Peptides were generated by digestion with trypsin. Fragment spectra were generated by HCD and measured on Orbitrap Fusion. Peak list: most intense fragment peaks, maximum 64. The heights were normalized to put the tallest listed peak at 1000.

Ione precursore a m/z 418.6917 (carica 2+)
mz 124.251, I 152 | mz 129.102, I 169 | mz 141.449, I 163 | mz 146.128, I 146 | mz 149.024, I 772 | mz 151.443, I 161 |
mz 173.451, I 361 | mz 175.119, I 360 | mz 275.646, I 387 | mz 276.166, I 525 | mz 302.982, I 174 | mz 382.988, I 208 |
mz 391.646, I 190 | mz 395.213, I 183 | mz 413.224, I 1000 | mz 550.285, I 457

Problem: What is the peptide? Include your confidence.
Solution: DGNHHTR
Assignment confidence: 99%
Alternatives: none close

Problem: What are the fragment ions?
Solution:
413.224 → y3
276.166 → y2
550.285 → y4
275.646 → y4^2
175.119 → y1
395.213 → y3-18

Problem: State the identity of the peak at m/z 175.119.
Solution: The peak at m/z 175.119 is y1: the last residue (R), charge 1+.

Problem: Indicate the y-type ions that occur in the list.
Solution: y1, y2, y3 and y4.

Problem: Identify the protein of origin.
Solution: RecQ-like DNA helicase BLM (BLM, P54132), residues 1010 to 1016.